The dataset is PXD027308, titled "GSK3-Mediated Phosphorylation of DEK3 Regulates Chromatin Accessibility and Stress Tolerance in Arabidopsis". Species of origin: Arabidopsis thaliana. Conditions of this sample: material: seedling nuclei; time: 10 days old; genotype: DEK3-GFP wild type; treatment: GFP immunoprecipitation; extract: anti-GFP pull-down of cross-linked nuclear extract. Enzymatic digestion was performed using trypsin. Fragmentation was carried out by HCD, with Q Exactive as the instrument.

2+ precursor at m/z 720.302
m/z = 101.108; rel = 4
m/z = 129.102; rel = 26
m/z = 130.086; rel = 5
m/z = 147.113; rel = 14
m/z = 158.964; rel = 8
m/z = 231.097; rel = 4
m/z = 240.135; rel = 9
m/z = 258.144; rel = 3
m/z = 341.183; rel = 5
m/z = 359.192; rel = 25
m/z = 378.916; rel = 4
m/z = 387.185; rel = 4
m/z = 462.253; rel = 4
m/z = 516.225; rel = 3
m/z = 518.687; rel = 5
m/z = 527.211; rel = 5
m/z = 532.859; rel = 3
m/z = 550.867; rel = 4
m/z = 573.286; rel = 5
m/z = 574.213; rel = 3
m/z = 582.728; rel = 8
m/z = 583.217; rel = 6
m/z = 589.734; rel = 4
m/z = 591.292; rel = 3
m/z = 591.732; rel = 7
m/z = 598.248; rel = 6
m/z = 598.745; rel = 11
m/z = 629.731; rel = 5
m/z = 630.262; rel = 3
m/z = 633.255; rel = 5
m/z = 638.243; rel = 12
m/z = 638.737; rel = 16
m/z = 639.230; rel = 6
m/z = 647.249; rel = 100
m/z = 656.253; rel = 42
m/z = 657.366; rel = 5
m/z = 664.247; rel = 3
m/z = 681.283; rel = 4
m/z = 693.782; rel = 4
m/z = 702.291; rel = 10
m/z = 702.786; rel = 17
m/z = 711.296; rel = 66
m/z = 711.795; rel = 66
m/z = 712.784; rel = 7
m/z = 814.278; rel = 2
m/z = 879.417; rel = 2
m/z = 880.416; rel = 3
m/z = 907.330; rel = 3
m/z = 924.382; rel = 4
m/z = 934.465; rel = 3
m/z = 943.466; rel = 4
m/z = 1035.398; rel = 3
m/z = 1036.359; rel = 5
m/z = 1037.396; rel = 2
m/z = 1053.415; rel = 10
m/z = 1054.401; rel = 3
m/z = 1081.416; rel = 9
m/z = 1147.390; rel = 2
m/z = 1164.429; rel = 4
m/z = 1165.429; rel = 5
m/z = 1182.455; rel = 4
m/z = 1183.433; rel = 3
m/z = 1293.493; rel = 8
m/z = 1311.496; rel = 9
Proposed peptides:
1. KEEENENGIPDK, carrying a calcium ion in place of two protons (+37.947 Da) at an undetermined site (0.90)
Precursor neutral mass: 1438.589 Da
Peaks accounted for:
101.108,a1
129.102,y1-H2O
130.086,y1-NH3
147.113,y1
240.135,b2-H2O
258.144,b2
341.183,y3-H2O
359.192,y3
387.185,b3
516.225,b4
527.211,y9++
582.728,y10-H2O++
583.217,y10-NH3++
589.734,b10++
591.732,y10++
638.243,b11-H2O++
638.737,b11-NH3++
647.249,b11++
656.253,y11++
711.296,precursor-H2O++
711.795,precursor-NH3++
1035.398,y9-H2O
1053.415,y9
1081.416,b9
1165.429,y10-NH3
1182.455,y10
1293.493,b11
1311.496,y11